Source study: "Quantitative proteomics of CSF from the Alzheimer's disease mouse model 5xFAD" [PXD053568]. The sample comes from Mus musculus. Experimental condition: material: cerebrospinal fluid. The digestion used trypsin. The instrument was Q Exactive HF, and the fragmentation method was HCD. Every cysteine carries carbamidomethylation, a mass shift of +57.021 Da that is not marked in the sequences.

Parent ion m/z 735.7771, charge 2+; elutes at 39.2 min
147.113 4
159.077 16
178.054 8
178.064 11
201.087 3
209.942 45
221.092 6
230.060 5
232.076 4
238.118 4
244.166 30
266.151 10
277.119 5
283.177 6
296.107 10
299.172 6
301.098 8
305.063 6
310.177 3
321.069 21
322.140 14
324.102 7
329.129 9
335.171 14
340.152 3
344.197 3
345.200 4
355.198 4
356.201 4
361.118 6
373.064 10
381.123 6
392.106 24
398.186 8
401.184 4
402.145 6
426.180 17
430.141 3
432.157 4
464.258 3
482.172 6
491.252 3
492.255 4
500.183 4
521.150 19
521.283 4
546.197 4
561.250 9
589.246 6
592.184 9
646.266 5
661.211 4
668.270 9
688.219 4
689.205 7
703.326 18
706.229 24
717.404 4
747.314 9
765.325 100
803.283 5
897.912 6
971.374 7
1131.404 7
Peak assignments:
159.077  y2-H2O
201.087  AE internal
221.092  YG internal
232.076  CA internal
266.151  PPA internal
296.107  CY-CO internal
321.069  b2
322.140  y3-H2O
324.102  CY internal
329.129  PAC internal
340.152  y3
361.118  CAE internal
381.123  CYG internal
392.106  b3
426.180  PPAC internal
432.157  CAEA internal
482.172  y4-H2O
500.183  y4
521.150  b4
589.246  PPACY internal
592.184  b5
646.266  PPACYG internal
668.270  y6
688.219  b6-H2O
689.205  b6-NH3
706.229  b6
747.314  y7-H2O
765.325  y7
803.283  b7
971.374  b9
1131.404  b10
Possible sequences:
#1 CCAEANPPACYGT [99%]
Chemical formula: C58H87N17O22S3; Intensity explained: 60%; From protein: Albumin (Alb, P07724); Organism: Mus musculus; Observed mass: 1469.540 Da